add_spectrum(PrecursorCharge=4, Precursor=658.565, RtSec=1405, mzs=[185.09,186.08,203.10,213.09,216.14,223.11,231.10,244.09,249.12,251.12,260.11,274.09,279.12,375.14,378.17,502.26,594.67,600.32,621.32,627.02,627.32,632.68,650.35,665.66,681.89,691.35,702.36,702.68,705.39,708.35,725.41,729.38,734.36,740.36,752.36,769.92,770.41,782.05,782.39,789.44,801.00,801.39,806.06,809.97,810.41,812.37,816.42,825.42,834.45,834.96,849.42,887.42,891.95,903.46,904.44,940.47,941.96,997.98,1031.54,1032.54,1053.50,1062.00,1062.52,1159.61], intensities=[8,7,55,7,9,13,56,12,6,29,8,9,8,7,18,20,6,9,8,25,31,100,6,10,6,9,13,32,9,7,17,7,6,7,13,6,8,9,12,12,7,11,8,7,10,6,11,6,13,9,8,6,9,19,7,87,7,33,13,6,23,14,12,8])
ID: TEFMQDPDEEHLKKSSQVPRTE 99%
PTMs: none; Monoisotopic mass: 2630.2282 Da; Explained intensity: 57%; Cleavages seen: 16 of 21; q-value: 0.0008; Residues whose order the peaks leave open: T1-E2, H11-L12, Q17-V18, R20-E22
Labelled peaks: 203.10 [y3^2], 213.09 [b2-18], 216.14 [int. KS], 231.10 [b2], 244.09 [int. QD], 251.12 [int. FM-28], 260.11 [int. MQ], 279.12 [int. FM], 375.14 [int. MQD], 378.17 [b3], 502.26 [y4], 627.32 [y16^3], 665.66 [y17^3], 705.39 [y12^2], 708.35 [y18^3], 729.38 [y6], 769.92 [y13^2], 816.42 [y7], 825.42 [y14-18^2], 834.45 [y14^2], 891.95 [y15^2], 903.46 [y8], 940.47 [y16^2], 997.98 [y17^2], 1031.54 [y9], 1032.54 [y9 iso1], 1053.50 [y18-17^2], 1062.00 [y18^2], 1062.52 [y18^2 iso1], 1159.61 [y10]

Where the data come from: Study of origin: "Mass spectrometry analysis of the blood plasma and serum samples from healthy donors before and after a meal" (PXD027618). Sample origin: Homo sapiens. Experimental condition: material: blood serum; clinical group: healthy; extract: endogenous peptides (below 10 kDa ultrafiltrate, C18 desalted). Was there a digestion step? No, the peptides were measured without protease treatment. The peptides were measured on Q Exactive HF.